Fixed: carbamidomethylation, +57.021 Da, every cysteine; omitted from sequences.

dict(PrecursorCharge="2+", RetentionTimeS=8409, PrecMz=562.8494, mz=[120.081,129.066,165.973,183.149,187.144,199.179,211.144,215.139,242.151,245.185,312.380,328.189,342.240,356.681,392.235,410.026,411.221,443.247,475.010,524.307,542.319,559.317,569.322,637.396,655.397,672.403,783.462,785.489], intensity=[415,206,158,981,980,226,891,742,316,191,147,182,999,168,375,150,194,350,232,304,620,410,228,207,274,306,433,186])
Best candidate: TLIDVLQPLI
Match probability: 0.99
Monoisotopic mass: 1123.6853 Da | Bond coverage: 6 of 9 | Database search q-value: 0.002 | Taxon: Cricetulus griseus | Termini: one end was not made by the enzyme | Order not fixed by the main ion series: T1-L2, I3-D4
Annotation: 342.240 y3 | 183.149 internal PL-28 | 187.144 a2 | 211.144 internal PL | 215.139 b2 | 542.319 b5 | 783.462 b7 | 443.247 b4 | 242.151 internal LQ | 524.307 b5-18 | 655.397 b6 | 637.396 b6-18 | 245.185 y2 | 328.189 internal IDV

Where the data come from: The sample originates from Cricetulus griseus. The study asks how lowering culture temperature changes the proteome of a monoclonal antibody-producing CHO-K1 cell line. Shake-flask cultures were grown at 37 °C, and after 48 h some flasks were shifted to 31 °C while the others stayed at 37 °C. Cells were sampled for label-free LC-MS/MS proteomics. Proteins were cut into peptides with trypsin. Fragmentation was carried out by HCD, with Orbitrap Eclipse as the instrument.